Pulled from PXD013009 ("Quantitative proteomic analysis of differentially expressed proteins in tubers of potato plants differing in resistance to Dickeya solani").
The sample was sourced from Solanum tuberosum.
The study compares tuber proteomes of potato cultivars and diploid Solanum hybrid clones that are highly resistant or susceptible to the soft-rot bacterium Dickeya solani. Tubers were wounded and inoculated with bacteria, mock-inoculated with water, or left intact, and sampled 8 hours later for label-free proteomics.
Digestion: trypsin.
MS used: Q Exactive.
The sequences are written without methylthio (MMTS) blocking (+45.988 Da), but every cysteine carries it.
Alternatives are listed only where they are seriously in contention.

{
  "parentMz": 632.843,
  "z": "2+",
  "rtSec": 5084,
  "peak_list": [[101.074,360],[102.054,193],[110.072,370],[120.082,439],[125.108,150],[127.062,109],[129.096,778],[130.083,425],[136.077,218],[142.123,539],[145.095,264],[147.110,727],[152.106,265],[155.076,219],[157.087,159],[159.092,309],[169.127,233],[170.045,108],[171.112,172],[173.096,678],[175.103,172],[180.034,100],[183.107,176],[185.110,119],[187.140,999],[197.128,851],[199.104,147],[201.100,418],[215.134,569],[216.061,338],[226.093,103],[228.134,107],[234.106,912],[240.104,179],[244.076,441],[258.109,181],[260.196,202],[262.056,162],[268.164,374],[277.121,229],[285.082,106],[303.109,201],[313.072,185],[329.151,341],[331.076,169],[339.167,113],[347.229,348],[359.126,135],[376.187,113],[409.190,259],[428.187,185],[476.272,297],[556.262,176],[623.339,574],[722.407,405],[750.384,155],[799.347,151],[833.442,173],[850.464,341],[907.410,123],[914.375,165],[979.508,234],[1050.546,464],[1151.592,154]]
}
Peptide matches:
#1 LTAEQVFELSK [firm]
Modifications: none
Chemical formula: C57H93N13O19
Intensity explained: 30%
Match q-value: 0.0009
Protein: Pit2 protein (M1CGN0)
Location: 65-75
Taxon: Solanum tuberosum
Peak annotations: 147.110 is y1, 347.229 is y3, 476.272 is y4, 623.339 is y5, 722.407 is y6, 850.464 is y7, 979.508 is y8, 1050.546 is y9, 1151.592 is y10, 833.442 is y7-NH3, 197.128 is b2-H2O, 268.164 is b3-H2O, 376.187 is VFE internal, 102.054 is immonium E, 120.082 is immonium F